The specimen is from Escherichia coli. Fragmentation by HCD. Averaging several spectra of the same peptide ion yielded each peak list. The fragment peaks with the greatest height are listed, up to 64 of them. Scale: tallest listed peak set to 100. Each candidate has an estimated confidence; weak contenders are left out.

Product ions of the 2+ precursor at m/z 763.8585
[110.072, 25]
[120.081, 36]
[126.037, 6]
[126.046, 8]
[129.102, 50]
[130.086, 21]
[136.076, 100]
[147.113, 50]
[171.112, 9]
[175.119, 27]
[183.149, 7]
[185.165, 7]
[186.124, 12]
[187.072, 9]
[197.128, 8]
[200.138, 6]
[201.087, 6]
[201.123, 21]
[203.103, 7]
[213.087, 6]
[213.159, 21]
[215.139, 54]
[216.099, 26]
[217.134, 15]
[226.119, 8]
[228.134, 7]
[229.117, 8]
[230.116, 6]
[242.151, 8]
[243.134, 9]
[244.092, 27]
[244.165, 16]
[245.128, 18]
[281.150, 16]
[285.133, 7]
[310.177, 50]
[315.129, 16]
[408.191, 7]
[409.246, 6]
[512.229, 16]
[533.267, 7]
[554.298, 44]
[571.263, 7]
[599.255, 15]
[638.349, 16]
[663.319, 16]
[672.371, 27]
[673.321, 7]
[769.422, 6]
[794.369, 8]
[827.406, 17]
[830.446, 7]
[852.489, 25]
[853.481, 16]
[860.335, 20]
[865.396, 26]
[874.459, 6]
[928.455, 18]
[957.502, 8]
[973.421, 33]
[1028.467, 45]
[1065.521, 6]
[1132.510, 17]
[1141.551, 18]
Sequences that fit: {"GEAFHTGC(+57.02)IPFYK": "90%", "GEAFHGTC(+57.02)IPFYK": "5%"}
PTMs: carbamidomethylation on C8; Molecular formula: C71H99N17O19S; Calculated monoisotopic mass: 1525.7024 Da; Intensity explained: 40%; Protein: Ribonucleoside-diphosphate reductase 1 subunit alpha (nrdA, P00452); Residues the ladder does not order: G1-E2, A3-G7, P10-F11
Fragment annotation, assuming the first:
147.113: y1
310.177: y2
554.298: y4
827.406: y6
187.072: b2
860.335: b8
973.421: b9
129.102: y1-18
130.086: y1-17
230.116: a3
408.191: int. PFY
110.072: imm. H
120.081: imm. F
136.076: imm. Y